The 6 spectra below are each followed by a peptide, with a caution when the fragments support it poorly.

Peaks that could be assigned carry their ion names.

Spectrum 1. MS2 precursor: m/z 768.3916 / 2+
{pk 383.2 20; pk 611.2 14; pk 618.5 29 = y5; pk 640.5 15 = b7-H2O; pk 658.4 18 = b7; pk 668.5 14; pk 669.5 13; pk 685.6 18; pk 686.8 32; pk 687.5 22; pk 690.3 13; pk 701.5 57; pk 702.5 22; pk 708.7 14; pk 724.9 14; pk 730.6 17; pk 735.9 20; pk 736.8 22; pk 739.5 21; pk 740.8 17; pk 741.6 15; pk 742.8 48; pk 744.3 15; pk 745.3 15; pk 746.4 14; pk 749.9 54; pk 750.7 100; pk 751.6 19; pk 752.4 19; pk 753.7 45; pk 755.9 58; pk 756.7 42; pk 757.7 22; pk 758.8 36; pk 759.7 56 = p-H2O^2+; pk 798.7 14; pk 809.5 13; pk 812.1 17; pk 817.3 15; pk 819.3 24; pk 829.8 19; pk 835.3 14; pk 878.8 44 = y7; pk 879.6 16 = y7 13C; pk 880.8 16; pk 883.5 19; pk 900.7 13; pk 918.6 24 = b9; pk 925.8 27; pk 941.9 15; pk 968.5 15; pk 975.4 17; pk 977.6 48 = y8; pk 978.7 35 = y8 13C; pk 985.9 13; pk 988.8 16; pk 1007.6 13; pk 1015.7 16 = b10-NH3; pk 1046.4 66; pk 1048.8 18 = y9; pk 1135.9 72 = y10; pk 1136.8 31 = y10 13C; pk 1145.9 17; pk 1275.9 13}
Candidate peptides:
1. N[Deamidated]ATISAVLM[Oxidation]NLESR: 0.40

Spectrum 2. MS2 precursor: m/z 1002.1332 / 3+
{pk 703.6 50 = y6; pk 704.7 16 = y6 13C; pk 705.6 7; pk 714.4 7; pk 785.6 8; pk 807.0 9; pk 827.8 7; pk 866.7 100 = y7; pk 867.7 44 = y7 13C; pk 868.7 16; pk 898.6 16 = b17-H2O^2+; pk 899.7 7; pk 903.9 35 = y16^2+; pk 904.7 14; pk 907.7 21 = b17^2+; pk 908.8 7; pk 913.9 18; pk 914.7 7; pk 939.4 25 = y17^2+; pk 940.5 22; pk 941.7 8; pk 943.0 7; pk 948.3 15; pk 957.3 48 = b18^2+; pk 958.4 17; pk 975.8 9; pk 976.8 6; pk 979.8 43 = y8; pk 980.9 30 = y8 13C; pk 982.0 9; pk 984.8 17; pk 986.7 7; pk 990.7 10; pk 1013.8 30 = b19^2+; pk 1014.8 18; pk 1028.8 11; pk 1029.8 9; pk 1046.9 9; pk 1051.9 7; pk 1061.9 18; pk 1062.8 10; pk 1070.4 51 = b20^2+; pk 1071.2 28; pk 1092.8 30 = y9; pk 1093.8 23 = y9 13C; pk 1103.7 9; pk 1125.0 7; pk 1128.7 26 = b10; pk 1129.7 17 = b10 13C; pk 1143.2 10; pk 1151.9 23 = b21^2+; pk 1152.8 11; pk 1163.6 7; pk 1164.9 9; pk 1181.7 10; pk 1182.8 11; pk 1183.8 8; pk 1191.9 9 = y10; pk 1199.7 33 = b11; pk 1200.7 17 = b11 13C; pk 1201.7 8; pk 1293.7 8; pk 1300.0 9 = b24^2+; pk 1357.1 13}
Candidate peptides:
1. W[Dioxidation]NYDGSSTGQAPGEDSEVILYPQAIFK: 0.35

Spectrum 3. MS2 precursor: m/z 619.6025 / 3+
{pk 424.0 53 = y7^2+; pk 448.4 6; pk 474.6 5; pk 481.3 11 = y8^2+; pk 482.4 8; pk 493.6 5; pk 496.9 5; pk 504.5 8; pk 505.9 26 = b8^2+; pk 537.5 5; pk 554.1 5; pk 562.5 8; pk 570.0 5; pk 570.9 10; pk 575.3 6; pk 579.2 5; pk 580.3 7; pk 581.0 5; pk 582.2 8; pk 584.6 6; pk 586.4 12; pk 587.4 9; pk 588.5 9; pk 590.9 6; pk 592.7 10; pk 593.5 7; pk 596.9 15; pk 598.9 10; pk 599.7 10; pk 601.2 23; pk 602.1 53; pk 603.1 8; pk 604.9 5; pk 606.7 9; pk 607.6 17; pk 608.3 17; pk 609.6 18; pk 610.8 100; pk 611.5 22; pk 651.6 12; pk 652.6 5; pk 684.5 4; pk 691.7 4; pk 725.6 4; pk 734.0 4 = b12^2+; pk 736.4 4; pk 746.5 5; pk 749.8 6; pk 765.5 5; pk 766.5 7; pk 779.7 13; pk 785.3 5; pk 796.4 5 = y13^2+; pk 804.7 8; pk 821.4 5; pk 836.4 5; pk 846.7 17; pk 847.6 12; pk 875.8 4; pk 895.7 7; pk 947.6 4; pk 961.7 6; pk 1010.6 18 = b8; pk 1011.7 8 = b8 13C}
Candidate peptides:
1. YTKEDEEDPEETGWK at M+1: 0.40

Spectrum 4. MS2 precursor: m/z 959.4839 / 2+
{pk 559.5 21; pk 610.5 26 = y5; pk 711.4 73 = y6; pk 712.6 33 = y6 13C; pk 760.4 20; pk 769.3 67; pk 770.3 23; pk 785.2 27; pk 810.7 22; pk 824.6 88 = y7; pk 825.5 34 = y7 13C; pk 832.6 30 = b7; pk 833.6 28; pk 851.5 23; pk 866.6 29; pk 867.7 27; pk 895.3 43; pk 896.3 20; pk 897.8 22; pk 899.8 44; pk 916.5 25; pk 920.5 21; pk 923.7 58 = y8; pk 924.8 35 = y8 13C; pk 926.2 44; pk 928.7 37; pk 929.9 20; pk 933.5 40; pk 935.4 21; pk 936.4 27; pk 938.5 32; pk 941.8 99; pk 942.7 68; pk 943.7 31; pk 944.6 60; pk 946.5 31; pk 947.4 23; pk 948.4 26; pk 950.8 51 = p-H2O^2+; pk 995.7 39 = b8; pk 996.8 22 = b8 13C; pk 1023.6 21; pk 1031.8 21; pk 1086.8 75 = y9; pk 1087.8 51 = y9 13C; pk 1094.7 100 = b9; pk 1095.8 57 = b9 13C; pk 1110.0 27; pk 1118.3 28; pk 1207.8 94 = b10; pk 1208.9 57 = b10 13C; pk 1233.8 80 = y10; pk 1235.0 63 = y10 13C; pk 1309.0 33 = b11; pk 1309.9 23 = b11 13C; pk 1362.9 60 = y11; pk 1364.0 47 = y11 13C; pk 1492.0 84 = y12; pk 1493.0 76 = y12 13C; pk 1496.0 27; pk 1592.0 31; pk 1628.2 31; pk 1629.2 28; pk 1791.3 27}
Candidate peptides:
1. KAQVEEFYVITW[Trp->Kynurenin]ESGK: 0.85

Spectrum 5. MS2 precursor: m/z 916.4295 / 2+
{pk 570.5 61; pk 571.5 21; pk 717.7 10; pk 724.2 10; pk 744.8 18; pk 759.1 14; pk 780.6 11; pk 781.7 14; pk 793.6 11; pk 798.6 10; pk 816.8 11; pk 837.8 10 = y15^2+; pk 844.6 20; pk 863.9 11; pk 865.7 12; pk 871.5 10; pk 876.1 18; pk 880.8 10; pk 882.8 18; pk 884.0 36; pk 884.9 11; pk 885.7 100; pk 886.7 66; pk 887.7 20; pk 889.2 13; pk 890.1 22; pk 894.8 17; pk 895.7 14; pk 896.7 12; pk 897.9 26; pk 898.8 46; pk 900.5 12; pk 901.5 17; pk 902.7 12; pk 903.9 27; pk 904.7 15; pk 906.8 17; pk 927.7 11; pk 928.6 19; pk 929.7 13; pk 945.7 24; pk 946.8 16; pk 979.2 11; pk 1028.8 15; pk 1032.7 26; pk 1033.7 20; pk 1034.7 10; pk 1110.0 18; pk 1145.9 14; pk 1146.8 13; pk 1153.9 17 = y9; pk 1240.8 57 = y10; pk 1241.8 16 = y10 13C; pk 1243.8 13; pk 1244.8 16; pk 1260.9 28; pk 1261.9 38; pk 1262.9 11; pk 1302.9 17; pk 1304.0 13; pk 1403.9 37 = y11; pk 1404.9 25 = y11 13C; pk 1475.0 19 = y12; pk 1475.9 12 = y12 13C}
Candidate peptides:
1. SAGAAAYSW[Dioxidation]DEFLNLGK: 0.25

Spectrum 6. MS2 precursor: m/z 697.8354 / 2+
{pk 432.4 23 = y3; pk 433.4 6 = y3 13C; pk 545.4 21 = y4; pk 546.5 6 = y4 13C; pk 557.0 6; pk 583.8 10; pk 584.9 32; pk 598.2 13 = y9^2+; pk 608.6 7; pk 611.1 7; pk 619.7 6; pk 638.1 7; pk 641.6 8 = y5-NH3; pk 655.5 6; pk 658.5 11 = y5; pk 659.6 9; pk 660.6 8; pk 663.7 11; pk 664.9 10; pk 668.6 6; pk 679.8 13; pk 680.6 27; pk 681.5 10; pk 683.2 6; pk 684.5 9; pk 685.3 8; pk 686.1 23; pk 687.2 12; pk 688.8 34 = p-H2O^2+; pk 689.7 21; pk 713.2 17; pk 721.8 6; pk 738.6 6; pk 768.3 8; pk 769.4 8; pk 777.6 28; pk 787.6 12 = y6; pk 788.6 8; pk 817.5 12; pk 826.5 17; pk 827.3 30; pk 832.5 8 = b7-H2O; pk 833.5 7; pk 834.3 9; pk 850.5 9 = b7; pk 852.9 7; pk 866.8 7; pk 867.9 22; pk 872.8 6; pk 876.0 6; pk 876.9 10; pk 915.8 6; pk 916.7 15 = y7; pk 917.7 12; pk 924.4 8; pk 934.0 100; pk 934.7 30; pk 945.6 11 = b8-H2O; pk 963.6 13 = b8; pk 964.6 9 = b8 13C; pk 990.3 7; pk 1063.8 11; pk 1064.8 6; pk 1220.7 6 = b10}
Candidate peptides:
1. EAMFEELLQER: 0.98

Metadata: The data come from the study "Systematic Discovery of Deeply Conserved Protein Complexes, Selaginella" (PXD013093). The analysed material came from Selaginella moellendorffii. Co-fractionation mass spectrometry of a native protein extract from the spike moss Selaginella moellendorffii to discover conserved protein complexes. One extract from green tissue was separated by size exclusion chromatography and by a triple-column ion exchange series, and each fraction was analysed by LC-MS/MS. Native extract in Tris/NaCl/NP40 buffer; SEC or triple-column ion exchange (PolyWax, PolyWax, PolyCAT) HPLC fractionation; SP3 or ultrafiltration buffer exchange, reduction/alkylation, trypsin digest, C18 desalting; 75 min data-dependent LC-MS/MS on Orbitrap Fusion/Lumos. The digestion used trypsin. Instrument of acquisition: Orbitrap Fusion Lumos. MS2 resolution: low (0.5 m/z tolerance).